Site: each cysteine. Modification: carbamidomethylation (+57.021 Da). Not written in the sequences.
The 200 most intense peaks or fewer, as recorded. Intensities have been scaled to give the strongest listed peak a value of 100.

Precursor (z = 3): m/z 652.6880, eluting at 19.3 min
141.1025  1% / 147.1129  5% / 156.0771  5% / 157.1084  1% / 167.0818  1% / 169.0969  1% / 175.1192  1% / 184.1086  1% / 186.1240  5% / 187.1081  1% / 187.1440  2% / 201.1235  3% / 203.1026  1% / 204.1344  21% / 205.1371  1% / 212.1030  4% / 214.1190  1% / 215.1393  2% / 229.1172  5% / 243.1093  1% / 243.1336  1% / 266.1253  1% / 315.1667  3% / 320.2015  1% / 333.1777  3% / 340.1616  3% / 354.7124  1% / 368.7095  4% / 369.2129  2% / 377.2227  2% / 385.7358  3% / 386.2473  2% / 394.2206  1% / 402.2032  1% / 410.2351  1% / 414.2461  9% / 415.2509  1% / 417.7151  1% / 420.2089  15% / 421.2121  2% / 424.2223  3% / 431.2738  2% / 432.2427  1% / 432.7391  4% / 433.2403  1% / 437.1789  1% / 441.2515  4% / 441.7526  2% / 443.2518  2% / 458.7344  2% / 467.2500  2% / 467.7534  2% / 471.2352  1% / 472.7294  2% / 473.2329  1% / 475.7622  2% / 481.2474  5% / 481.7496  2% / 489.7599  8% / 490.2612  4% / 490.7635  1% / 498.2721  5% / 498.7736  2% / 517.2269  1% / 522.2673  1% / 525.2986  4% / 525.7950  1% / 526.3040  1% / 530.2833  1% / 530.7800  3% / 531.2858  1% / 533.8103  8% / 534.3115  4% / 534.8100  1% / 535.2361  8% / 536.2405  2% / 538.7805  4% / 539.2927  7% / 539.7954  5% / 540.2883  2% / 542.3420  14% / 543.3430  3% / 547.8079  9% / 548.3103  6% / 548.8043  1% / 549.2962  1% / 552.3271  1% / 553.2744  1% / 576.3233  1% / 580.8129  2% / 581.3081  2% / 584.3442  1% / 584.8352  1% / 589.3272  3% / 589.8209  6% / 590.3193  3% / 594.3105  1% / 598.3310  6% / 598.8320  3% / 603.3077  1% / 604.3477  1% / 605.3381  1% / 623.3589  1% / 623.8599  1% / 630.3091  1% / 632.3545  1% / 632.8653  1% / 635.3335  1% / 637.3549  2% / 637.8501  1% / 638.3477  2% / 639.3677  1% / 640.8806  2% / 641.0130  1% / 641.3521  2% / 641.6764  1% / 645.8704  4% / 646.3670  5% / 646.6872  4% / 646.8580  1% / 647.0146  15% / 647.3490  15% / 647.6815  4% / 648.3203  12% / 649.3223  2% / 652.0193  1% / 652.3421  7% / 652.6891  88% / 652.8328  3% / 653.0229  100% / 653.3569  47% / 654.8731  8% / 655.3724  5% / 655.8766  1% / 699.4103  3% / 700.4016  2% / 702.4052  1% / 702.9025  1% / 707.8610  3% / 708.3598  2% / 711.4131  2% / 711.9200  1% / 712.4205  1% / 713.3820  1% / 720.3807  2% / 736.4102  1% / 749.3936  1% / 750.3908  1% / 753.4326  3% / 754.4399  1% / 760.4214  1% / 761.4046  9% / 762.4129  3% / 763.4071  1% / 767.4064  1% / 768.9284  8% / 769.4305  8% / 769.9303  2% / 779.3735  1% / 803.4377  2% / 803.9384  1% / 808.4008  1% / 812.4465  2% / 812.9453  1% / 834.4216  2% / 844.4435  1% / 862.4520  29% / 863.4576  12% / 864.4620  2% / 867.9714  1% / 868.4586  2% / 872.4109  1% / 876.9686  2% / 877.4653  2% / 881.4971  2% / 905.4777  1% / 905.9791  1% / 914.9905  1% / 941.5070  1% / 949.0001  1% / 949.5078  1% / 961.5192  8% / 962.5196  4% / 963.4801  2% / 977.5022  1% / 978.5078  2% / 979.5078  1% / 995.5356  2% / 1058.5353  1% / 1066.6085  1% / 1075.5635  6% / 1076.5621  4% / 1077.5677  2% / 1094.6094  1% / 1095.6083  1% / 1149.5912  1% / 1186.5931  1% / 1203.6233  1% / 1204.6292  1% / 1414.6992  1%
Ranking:
1. RGTVKPNQNVTIIDSEGK [near certain]
PTMs: none
Chemical formula: C82H142N26O29
Calculated mass: 1955.0436 Da
Cleavages seen: 14 of 17
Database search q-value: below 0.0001
Protein's organism: Photorhabdus laumondii
Annotation:
ion	m/z
y1 +K	147.11
y2 +G	204.13
y3 +E	333.18
y4 +S	420.21
y5 +D	535.24
y6 +I	648.32
y7 +I	761.40
y8 +T	862.45
y9 +V	961.52
y10 +N	1075.56
y11 +Q	1203.62
y13++ +PN	707.86
b4	414.25
b5 +K	542.34
b6++ +P	320.20
b7 +N	753.43
b7++	377.22
b8 +Q	881.50
b8++	441.25
b9 +N	995.54
b9++	498.27
b10 +V	1094.61
b10++	547.81
b11++ +T	598.33
b12++ +I	654.87
b13++ +I	711.41
b14++ +D	768.93
b15++ +S	812.45
b16++ +E	876.97
b17++ +G	905.48
y2-H2O	186.12
y2-NH3	187.11
y3-H2O	315.17
y4-H2O	402.20
y5-H2O	517.23
y6-H2O	630.31
y8-H2O	844.44
y10-NH3	1058.54
y11-NH3	1186.59
b7-NH3	736.41
b7-NH3++	368.71
b8-H2O++	432.24
b8-NH3++	432.74
b9-NH3	978.51
b9-NH3++	489.76
b10-NH3++	539.29
b11-H2O++	589.33
b11-NH3++	589.82
b12-H2O++	645.87
b13-H2O++	702.41
b14-NH3++	760.42
b15-H2O++	803.44
b16-NH3++	868.46
a4	386.25
a10	1066.61
precursor-H2O+++	646.69
precursor-NH3+++	647.01
precursor+++	652.69
internal PN-CO	184.11
internal TI-CO	187.14
internal TV	201.12
internal PN	212.10
internal NV	214.12
internal TI	215.14
internal ID	229.12
internal NQ	243.11
internal PNQ	340.16
internal TIID	443.25
internal PNQNV	553.27
y2 M+1	205.14
b7-NH3++ M+1	369.21
b4 M+1	415.25
y4 M+1	421.21
b8-NH3++ M+1	433.24
b8++ M+1	441.75
b9-NH3++ M+1	490.26
b9-NH3++ M+2	490.76
b9++ M+1	498.77
y5 M+1	536.24
b10-NH3++ M+1	539.80
b10-NH3++ M+2	540.29
b5 M+1	543.34
b10++ M+1	548.31
b10++ M+2	548.80
b10++ M+3	549.30
b11-NH3++ M+1	590.32
b11++ M+1	598.83
b12-H2O++ M+1	646.37
b12-H2O++ M+2	646.86
precursor-NH3+++ M+1	647.35
precursor-NH3+++ M+2	647.68
y6 M+1	649.32
precursor+++ M+1	653.02
precursor+++ M+2	653.36
b12++ M+1	655.37
b12++ M+2	655.88
b13-H2O++ M+1	702.90
y13++ M+1	708.36
b13++ M+1	711.92
b13++ M+2	712.42
b7 M+1	754.44
y7 M+1	762.41
y7 M+2	763.41
b14++ M+1	769.43
b14++ M+2	769.93
b15-H2O++ M+1	803.94
b15++ M+1	812.95
y8 M+1	863.46
y8 M+2	864.46
b16++ M+1	877.47
b17++ M+1	905.98
y9 M+1	962.52
b9-NH3 M+1	979.51
y10 M+1	1076.56
y10 M+2	1077.57
b10 M+1	1095.61
y11 M+1	1204.63

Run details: Origin (species): Photorhabdus laumondii. Digested with trypsin. Note that the instrument was Q Exactive.